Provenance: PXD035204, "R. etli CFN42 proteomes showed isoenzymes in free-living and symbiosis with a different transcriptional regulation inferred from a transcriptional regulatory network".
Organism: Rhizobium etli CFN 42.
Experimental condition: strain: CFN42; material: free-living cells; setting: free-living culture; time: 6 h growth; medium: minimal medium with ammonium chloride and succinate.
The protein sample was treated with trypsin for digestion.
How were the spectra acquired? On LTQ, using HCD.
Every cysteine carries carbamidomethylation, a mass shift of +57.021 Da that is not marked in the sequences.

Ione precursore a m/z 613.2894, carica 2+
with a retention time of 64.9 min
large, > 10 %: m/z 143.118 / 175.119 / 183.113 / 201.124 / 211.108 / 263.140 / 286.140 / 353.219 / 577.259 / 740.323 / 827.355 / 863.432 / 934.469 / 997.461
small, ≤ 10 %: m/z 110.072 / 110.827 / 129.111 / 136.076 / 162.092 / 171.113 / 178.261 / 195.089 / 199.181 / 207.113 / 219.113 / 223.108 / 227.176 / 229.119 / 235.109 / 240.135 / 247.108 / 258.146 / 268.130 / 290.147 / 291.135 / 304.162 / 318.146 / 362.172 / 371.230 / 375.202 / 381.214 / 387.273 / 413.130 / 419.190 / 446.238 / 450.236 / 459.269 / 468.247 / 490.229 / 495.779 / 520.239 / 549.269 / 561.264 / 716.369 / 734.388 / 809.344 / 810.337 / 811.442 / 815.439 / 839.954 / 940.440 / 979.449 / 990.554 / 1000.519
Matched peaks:
175.12 → y1
290.15 → y2
419.19 → y3
520.24 → y4
577.26 → y5
740.32 → y6
827.36 → y7
940.44 → y8
997.46 → y9
229.12 → b2
286.14 → b3
809.34 → y7-H2O
979.45 → y9-H2O
490.23 → y9-H2O^2
211.11 → b2-H2O
268.13 → b3-H2O
381.21 → b4-H2O
468.25 → b5-H2O
201.12 → a2
258.15 → a3
143.12 → int. GI-CO
171.11 → int. GI
136.08 → immonium Y
Putative peptide: EVGISYGTEDR 0.99
Mods: none | Chemical formula: C51H80N14O21 | Mass error: +1.6 ppm | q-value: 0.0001 | From protein: Ferrichrome-iron transporter, receptor protein (fhuA, Q2JYH7)